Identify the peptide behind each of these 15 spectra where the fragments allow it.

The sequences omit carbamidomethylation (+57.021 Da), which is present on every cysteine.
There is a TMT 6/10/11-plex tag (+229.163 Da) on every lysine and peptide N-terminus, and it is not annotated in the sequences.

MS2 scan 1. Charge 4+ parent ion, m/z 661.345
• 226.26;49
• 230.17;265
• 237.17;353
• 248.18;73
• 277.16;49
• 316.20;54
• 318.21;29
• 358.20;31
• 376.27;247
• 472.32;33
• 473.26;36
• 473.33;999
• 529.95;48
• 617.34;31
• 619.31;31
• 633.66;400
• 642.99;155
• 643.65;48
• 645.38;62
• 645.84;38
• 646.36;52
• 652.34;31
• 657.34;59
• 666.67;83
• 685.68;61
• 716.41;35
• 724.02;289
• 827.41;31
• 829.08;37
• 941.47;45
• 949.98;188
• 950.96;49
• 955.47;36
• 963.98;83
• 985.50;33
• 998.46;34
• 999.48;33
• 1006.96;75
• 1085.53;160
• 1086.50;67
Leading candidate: no peptide assigned
Precursor neutral mass: 2641.351 Da

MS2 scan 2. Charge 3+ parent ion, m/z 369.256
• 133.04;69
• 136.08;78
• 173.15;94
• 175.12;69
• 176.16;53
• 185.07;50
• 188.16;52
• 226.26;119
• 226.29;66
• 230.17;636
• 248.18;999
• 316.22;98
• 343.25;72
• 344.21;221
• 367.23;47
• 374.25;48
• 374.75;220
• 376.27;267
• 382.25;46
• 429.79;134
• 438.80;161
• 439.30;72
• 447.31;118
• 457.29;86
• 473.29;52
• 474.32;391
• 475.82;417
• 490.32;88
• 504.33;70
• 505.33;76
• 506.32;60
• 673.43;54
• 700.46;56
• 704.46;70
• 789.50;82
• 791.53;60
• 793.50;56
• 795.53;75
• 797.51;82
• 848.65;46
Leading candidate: none found
Precursor neutral mass: 1104.746 Da

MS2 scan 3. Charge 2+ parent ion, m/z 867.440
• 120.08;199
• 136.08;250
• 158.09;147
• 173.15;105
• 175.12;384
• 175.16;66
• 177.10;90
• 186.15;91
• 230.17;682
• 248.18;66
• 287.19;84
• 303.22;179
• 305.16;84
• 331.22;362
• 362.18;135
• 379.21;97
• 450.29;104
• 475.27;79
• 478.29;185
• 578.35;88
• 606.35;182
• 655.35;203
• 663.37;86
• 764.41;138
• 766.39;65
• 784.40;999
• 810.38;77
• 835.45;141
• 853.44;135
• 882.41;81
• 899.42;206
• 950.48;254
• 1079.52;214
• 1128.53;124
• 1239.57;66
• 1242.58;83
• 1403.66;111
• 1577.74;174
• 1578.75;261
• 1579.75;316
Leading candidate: unknown
Precursor neutral mass: 1732.865 Da

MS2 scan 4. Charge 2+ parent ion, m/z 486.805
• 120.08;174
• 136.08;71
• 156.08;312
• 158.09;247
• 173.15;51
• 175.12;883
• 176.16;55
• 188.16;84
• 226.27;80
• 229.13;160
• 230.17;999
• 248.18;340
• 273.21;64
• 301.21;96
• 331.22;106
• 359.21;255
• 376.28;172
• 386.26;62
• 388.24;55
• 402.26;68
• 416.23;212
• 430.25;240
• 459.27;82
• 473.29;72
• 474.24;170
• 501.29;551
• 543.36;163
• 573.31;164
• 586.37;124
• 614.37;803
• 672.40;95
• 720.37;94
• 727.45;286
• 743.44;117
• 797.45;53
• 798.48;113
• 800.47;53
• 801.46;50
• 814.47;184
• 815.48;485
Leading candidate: AEALLAR
Match confidence: probable
Backbone bonds with an ion: 6 of 6 | Protein's organism: Homo sapiens | Precursor neutral mass: 971.595 Da
Ion assignments:
158.09 → y1-NH3
175.12 → y1
229.13 → y2-NH3
230.17 → intact tag
273.21 → a1
301.21 → b1
402.26 → a2
430.25 → b2
473.29 → a3
501.29 → b3
543.36 → y5
586.37 → a4
614.37 → b4
672.40 → y6
727.45 → b5

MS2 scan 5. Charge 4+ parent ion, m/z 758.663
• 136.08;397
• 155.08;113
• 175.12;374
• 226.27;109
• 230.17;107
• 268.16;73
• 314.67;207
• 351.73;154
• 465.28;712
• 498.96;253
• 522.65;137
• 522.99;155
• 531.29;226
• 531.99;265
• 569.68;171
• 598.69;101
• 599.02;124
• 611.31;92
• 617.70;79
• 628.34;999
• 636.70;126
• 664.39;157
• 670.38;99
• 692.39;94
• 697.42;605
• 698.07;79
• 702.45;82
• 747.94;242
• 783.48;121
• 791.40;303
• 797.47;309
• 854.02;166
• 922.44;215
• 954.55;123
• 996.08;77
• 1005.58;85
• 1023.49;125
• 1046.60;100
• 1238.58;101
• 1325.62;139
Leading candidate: unidentified
Precursor neutral mass: 3030.623 Da

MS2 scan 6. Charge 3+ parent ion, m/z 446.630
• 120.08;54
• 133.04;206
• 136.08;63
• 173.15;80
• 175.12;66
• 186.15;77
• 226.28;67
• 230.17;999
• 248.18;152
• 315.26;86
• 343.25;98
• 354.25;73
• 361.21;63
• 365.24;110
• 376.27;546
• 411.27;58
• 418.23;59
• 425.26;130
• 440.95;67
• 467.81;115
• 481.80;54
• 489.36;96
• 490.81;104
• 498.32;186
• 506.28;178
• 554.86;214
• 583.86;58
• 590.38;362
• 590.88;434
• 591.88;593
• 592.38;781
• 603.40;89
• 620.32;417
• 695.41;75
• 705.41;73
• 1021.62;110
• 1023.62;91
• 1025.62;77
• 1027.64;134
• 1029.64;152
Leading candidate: IVHRNLK
Match confidence: possible
Not ruled out: LRHNVIK - unlikely
Another sequence also explains some of the peaks.
Precursor neutral mass: 1336.868 Da
Ion assignments (top candidate):
230.17 → intact tag
315.26 → a1
343.25 → b1
376.27 → y1
425.26 → b5(2+)
440.95 → precursor-NH3(3+)
481.80 → b6(2+)
489.36 → y2
498.32 → y6(2+)
603.40 → y3

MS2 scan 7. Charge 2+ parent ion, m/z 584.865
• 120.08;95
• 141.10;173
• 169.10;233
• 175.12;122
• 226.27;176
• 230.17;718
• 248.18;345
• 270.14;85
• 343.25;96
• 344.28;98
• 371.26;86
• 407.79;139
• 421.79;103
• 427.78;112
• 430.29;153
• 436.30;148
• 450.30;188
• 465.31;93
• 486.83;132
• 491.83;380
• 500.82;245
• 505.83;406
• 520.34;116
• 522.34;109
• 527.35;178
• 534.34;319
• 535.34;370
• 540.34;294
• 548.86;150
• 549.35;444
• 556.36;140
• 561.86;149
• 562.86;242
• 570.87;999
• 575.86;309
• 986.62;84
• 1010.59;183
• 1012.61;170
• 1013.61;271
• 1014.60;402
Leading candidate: unidentified
Precursor neutral mass: 1167.715 Da

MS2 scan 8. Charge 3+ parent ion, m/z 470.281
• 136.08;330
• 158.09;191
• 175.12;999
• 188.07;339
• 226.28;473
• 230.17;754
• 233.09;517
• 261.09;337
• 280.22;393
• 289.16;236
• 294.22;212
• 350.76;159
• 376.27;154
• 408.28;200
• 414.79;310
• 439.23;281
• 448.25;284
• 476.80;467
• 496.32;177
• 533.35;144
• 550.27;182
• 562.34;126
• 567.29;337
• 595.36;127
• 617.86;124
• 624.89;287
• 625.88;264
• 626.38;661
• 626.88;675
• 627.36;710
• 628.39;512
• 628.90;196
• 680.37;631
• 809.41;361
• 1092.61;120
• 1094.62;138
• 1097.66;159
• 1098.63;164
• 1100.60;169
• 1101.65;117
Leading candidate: KLQYENR
Match confidence: probable
Backbone bonds with an ion: 6 of 6 | Protein's organism: Homo sapiens | Precursor neutral mass: 1407.821 Da
Ion assignments:
136.08 → immonium Y
158.09 → y1-NH3
175.12 → y1
230.17 → intact tag
289.16 → y2
294.22 → b1(2+)
350.76 → b2(2+)
414.79 → b3(2+)
496.32 → b4(2+)
617.86 → b6(2+)

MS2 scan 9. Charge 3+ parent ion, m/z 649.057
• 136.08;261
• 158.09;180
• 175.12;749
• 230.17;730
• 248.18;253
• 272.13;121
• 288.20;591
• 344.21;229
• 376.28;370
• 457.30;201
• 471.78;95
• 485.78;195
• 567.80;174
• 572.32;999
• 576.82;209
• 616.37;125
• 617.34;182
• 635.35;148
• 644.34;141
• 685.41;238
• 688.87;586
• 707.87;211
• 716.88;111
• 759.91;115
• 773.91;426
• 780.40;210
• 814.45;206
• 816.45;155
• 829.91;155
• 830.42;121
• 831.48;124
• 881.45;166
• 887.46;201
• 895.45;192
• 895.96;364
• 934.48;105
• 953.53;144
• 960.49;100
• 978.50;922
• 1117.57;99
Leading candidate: unidentified
Precursor neutral mass: 1944.149 Da

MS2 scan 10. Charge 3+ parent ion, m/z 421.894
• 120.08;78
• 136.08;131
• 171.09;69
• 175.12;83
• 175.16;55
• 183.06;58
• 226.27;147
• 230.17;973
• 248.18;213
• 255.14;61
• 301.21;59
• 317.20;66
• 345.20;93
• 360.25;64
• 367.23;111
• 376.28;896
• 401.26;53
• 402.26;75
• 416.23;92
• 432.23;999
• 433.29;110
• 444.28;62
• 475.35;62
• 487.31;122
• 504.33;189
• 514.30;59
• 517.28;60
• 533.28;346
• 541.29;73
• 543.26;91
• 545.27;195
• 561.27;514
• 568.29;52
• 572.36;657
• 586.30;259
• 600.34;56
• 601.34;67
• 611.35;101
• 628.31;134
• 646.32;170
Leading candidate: SDEMQRLR
Match confidence: possible
Precursor neutral mass: 1262.660 Da
Ion assignments:
175.12 → y1
230.17 → intact tag
317.20 → b1
432.23 → b2
533.28 → a3
543.26 → b3-H2O
545.27 → b7(2+)
561.27 → b3
572.36 → y4

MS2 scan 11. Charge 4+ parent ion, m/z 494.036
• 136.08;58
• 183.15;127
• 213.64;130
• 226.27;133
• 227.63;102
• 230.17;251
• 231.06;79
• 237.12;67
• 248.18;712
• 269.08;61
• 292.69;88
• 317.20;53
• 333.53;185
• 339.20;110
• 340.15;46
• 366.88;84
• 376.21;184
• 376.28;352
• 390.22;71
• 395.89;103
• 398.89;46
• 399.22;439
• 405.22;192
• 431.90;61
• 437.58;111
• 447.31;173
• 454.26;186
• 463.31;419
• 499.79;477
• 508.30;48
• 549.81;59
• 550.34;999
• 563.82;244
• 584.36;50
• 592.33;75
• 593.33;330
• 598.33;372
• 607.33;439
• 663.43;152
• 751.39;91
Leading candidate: unassigned
Precursor neutral mass: 1972.115 Da

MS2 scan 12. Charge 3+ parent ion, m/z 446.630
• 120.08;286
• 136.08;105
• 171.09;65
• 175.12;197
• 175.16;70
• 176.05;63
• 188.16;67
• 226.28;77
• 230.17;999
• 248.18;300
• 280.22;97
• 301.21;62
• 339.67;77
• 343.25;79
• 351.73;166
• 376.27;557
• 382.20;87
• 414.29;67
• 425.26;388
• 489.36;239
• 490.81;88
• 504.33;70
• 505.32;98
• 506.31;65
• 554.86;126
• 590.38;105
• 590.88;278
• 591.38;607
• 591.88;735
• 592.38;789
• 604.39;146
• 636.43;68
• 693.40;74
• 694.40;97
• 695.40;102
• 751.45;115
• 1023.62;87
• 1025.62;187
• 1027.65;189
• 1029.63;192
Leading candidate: LRHNVIK
Match confidence: possible
Precursor neutral mass: 1336.868 Da
Ion assignments:
230.17 → intact tag
343.25 → b1
376.27 → y1
425.26 → b5(2+)
489.36 → y2

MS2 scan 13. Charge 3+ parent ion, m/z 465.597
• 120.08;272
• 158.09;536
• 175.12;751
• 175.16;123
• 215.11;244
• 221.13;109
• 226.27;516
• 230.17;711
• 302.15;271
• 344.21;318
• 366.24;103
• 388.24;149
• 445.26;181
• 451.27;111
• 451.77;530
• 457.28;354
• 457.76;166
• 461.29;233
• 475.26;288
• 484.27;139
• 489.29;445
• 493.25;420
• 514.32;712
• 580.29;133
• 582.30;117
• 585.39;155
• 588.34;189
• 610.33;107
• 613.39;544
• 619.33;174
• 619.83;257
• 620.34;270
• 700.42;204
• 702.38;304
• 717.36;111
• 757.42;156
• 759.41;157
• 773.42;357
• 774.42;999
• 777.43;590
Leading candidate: KAEDFGNR
Match confidence: unlikely
Precursor neutral mass: 1393.769 Da
Ion assignments:
120.08 → immonium F
158.09 → y1-NH3
175.12 → y1
230.17 → intact tag
451.77 → b4(2+)
493.25 → y4

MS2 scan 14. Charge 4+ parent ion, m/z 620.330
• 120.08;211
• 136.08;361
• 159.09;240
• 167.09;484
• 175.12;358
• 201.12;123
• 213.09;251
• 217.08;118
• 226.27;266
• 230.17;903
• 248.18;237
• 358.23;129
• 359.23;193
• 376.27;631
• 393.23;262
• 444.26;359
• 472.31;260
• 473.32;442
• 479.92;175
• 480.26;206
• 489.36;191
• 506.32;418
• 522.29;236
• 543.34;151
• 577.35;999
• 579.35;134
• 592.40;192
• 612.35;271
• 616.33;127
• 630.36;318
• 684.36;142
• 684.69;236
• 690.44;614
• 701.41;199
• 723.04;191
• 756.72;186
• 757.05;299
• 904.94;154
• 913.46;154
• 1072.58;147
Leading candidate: unassigned
Precursor neutral mass: 2477.291 Da

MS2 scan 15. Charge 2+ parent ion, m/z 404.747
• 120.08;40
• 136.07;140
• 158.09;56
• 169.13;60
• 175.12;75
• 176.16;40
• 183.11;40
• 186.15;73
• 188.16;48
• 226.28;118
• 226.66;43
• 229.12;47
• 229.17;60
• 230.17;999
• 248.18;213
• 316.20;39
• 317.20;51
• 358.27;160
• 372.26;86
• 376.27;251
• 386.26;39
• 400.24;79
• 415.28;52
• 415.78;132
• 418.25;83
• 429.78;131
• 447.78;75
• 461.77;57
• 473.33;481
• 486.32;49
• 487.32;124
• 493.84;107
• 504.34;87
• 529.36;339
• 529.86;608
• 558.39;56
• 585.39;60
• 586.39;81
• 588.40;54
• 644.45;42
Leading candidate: no peptide assigned
Precursor neutral mass: 807.479 Da

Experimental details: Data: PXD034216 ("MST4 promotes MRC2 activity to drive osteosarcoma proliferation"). Sample organism: Homo sapiens. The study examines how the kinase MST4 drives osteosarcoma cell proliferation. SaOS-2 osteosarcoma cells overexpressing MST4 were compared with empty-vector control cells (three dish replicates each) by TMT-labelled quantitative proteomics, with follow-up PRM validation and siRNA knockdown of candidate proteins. Recorded for this sample: strain: SaOS-2; material: osteosarcoma cells; tmt mix: MST4 overexpression and empty vector control, three replicates each. Cleaved with trypsin. How were the spectra acquired? On Orbitrap Fusion, using HCD.